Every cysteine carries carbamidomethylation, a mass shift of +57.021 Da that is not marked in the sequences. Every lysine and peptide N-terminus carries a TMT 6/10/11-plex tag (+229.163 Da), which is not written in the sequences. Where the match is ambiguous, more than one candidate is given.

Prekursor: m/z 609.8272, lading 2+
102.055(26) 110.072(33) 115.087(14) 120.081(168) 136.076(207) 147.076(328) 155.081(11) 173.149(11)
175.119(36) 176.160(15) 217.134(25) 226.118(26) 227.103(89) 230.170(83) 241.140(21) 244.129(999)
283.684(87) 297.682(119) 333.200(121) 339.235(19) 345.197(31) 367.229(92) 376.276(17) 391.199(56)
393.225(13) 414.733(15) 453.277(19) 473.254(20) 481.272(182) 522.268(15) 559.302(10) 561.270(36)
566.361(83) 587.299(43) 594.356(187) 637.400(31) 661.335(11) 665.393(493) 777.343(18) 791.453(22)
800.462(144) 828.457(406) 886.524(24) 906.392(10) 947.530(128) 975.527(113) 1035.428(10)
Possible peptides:
1) HNIAYFPQ (very high)
Mods: only the fixed ones
Chemical formula: C55[13C]4H84N13[15N]O14
Precursor mass error: +0.2 ppm
Cleavages seen: 7 of 7
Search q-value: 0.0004
Protein: Isochorismatase domain-containing protein 2 (ISOC2, Q96AB3)
Organism: Homo sapiens
Precursor neutral mass: 1217.640 Da
Peptide ends: one end was not made by the enzyme
Marked peaks:
147.076  y1
244.129  y2
391.199  y3
367.229  b1
481.272  b2
594.356  b3
665.393  b4
333.200  b4^2+
828.457  b5
414.733  b5^2+
975.527  b6
226.118  y2-H2O
227.103  y2-NH3
339.235  a1
453.277  a2
566.361  a3
637.400  a4
800.462  a5
947.530  a6
110.072  immonium H
120.081  immonium F
136.076  immonium Y
230.170  tag ion

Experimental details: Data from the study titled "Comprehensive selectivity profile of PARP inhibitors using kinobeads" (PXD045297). Organism: Homo sapiens. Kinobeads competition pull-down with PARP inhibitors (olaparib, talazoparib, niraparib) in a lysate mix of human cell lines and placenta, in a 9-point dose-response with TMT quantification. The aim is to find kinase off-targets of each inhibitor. Recorded for this sample: material: lysate mix of HEK293, K-562, HepG2 cells and placenta; method: kinobeads pull-down, TMT labelled. Enzyme: trypsin.